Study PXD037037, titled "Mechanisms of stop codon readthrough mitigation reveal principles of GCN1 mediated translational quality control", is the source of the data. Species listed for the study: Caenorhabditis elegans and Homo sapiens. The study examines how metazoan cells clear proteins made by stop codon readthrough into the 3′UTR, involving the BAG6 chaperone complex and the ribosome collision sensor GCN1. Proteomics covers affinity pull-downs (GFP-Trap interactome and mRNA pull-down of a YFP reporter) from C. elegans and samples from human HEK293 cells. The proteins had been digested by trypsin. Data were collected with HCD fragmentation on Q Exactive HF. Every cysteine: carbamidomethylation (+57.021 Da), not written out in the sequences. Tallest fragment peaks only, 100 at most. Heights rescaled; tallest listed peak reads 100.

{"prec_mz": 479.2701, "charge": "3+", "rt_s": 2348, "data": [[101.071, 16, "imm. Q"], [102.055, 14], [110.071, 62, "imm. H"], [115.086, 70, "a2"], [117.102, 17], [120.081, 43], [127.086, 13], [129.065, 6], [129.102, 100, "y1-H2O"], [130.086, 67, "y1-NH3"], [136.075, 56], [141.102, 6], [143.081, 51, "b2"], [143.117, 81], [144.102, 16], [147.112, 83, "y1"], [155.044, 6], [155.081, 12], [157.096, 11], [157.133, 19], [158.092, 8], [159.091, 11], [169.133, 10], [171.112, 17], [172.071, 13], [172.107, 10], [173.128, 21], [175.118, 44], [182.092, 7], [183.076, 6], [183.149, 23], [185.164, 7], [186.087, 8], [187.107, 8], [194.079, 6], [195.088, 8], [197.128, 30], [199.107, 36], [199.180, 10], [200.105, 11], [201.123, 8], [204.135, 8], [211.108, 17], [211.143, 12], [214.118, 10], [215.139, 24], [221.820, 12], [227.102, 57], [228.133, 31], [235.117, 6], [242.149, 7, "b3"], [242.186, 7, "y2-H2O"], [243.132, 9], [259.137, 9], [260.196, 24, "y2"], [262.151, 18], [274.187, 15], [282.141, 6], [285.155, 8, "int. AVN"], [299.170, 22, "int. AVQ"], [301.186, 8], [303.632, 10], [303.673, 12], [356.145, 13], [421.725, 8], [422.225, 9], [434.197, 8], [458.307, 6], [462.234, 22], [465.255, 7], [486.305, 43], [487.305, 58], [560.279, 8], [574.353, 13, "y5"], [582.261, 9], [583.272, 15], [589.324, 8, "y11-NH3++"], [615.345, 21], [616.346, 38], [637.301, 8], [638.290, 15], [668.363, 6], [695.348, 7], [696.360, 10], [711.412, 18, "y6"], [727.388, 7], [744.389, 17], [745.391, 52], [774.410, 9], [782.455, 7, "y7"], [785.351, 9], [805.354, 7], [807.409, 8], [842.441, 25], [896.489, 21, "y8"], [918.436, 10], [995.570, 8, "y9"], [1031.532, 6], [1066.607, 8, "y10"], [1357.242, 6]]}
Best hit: AAVQAVNAHSNILK
Probability correct: 99%
Molecular formula: C62H106N20O19; Theoretical neutral mass: 1434.7943 Da; Explained intensity: 31%; Bond coverage: 10 of 13; Source protein: MICOS complex subunit MIC60 (IMMT, Q16891); Position in protein: 244-257; Cleavage: one end was not made by the enzyme